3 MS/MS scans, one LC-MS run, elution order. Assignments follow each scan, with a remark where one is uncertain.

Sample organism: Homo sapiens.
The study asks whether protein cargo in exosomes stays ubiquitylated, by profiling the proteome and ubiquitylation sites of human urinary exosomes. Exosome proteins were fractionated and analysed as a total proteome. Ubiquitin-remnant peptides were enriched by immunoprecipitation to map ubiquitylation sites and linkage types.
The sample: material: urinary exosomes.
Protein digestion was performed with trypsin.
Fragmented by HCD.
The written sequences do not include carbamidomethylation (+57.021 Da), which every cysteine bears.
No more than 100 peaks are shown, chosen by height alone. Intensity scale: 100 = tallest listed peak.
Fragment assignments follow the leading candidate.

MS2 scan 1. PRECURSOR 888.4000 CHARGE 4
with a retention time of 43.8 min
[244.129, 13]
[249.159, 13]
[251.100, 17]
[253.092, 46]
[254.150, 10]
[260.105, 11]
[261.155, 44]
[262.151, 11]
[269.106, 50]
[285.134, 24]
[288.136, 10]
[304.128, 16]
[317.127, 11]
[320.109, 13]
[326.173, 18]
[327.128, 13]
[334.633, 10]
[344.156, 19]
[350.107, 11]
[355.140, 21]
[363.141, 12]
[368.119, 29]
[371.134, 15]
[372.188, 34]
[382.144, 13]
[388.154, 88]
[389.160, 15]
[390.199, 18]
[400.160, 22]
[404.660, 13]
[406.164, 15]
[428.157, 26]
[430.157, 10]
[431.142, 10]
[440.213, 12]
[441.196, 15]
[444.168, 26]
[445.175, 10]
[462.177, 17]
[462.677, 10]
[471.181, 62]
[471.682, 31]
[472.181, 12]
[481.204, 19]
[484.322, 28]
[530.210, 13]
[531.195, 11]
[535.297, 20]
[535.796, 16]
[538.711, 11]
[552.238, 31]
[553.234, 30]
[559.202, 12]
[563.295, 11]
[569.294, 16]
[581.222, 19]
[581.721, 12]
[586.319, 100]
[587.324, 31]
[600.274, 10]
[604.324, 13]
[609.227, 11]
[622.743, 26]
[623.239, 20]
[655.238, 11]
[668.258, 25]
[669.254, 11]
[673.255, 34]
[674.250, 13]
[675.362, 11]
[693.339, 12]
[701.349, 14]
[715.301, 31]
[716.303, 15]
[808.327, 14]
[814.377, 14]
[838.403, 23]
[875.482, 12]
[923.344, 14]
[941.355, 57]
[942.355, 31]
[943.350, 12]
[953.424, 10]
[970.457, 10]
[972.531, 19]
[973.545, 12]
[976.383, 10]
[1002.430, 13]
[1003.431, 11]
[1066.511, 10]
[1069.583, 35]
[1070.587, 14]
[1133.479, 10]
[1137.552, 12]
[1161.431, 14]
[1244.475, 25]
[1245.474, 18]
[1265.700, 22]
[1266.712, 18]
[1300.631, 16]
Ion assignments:
y2-NH3 244.129
internal DH 253.092
internal QM 260.105
y2 261.155
b2 269.106
internal HF 285.134
internal GMV 288.136
internal QMG 317.127
internal MGM 320.109
internal PVE 326.173
b5²⁺ 334.633
internal SQQ 344.156
b6²⁺ 363.141
internal DHD 368.119
y3-H2O 372.188
b3-H2O 388.154
b3-H2O M+1 389.160
y3 390.199
internal HFD 400.160
b7-H2O²⁺ 404.660
b3 406.164
internal PVEN 440.213
internal DPVE 441.196
b8-H2O²⁺ 462.177
b8-H2O²⁺ M+1 462.677
b8²⁺ 471.181
b8²⁺ M+1 471.682
b8²⁺ M+2 472.181
internal LDHD 481.204
b4 553.234
y5-NH3 569.294
b10²⁺ 581.222
b10²⁺ M+1 581.721
y5 586.319
y5 M+1 587.324
b11-H2O²⁺ 622.743
b11-H2O²⁺ M+1 623.239
b5 668.258
y6 701.349
b7-H2O 808.327
y7 838.403
b8-H2O 923.344
b8 941.355
b8 M+1 942.355
b8 M+2 943.350
y8 953.424
y9 1066.511
y10 1137.552
b10 1161.431
b11-H2O 1244.475
b11-H2O M+1 1245.474
Leading candidate: HMHFDGTDYGTLLSQQMGMVYALDHDPVENK with an M+1 precursor (very likely)
Protein match: Pro-epidermal growth factor (EGF, P01133)
Probable second peptide in the scan: TYTLTGPPPQGEGVPVPPSLAGIMQR, charge 3, m/z 888.46; its peaks: y5 604.324, y6 675.362, y9 972.531, y10 1069.583, y12 1265.700

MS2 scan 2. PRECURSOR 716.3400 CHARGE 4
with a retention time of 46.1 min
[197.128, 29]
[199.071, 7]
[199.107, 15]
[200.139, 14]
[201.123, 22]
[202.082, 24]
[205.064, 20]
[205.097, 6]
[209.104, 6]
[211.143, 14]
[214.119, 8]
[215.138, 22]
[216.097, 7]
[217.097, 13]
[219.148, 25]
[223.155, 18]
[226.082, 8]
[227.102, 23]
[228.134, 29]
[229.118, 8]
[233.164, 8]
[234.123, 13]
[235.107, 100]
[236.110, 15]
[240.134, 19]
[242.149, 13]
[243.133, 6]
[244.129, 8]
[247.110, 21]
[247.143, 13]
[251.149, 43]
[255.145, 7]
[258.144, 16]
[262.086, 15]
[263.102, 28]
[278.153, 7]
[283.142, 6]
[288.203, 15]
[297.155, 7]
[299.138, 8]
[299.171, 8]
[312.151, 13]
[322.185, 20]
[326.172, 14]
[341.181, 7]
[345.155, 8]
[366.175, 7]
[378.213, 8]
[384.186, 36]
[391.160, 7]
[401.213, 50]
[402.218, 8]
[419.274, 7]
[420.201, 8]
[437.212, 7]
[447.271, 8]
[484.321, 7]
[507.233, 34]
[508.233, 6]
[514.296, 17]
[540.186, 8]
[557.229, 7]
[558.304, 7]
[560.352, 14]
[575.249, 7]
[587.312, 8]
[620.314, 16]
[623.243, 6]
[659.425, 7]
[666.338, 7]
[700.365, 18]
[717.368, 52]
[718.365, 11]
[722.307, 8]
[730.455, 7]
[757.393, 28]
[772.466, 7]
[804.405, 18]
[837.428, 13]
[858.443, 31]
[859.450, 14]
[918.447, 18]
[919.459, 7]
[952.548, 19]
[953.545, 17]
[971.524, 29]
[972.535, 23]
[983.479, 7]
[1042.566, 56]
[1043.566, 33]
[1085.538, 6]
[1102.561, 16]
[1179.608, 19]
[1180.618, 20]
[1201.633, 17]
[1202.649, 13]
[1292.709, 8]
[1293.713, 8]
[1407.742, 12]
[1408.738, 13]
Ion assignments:
b3-CH4SO 240.134
b2 247.110
internal M(+15.99)GG 262.086
b4-CH4SO 297.155
internal LHA 322.185
internal TGW 345.155
internal DLH 366.175
y3-NH3 384.186
y3 401.213
y3 M+1 402.218
internal DLHA 437.212
y4 514.296
internal PGSNSN 557.229
y5 700.365
b7-CH4SO 722.307
y6 757.393
y7 858.443
y7 M+1 859.450
y8 971.524
y8 M+1 972.535
y9 1042.566
y9 M+1 1043.566
y10 1179.608
y10 M+1 1180.618
y11 1292.709
y11 M+1 1293.713
y12 1407.742
y12 M+1 1408.738
Leading candidate: VM(+15.99)GGYDFPGSNSNIDLHALTGWIPER (very likely)
Mass error: -4.7 ppm
Protein match: Calpain-7 (CAPN7, Q9Y6W3)

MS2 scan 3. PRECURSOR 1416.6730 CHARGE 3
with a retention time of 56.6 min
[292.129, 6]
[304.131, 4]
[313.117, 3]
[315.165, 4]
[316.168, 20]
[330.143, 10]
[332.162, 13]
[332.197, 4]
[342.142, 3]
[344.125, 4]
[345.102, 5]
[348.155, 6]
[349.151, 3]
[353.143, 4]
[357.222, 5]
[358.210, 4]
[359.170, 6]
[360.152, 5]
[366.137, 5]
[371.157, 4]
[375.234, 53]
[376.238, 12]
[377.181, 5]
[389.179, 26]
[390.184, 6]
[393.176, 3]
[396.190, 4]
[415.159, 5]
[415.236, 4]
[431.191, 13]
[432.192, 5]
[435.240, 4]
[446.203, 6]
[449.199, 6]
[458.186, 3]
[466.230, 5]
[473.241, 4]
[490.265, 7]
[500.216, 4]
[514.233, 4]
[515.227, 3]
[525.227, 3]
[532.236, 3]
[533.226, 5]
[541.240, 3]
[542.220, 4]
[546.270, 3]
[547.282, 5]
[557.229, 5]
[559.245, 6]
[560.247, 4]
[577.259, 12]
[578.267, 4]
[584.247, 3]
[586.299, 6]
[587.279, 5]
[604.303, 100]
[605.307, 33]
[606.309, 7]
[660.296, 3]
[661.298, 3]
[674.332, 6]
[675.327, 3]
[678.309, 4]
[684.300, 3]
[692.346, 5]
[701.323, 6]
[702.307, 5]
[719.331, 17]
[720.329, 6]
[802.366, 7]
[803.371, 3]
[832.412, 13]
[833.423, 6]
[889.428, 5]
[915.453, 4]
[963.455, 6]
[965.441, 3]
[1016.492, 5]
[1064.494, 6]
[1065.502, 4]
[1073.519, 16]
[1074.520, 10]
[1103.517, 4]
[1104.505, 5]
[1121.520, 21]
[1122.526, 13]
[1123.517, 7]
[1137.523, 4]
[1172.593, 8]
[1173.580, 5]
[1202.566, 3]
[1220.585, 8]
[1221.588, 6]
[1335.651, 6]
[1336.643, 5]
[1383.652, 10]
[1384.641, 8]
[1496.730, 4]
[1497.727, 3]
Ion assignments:
internal YQ 292.129
internal PSY-H2O 330.143
b3 332.162
internal ALF 332.197
internal DGGD 345.102
internal PSY 348.155
internal YQG 349.151
y3-H2O 357.222
y3-NH3 358.210
internal FQT-H2O 359.170
internal QGSS 360.152
y3 375.234
y3 M+1 376.238
internal FQT 377.181
internal QPY 389.179
internal QPY M+1 390.184
internal YTQ 393.176
internal PYQG 446.203
internal TPSY 449.199
y4-NH3 473.241
y4 490.265
y5 547.282
internal PSYTQ 577.259
internal PSYTQ M+1 578.267
y6-H2O 586.299
y6-NH3 587.279
y6 604.303
y6 M+1 605.307
y6 M+2 606.309
y7-H2O 701.323
y7-NH3 702.307
y7 719.331
y7 M+1 720.329
y8 832.412
y8 M+1 833.423
y9 963.455
y19²⁺ 1016.492
y10 1064.494
y10 M+1 1065.502
y11-H2O 1103.517
y11-NH3 1104.505
y11 1121.520
y11 M+1 1122.526
y12-H2O 1202.566
y12 1220.585
y12 M+1 1221.588
y13 1383.652
y14 1496.730
y14 M+1 1497.727
Leading candidate: M(+15.99)ALFQTPSYTQPYQGSSVTLSTEAFLYVGTMLDGGDLSR (likely); else MALFQTP(+15.99)SYTQPYQGSSVTLSTEAFLYVGTMLDGGDLSR (long shot); else MALFQTPSYTQP(+15.99)YQGSSVTLSTEAFLYVGTMLDGGDLSR (long shot)
Protein match: Uromodulin (UMOD, P07911)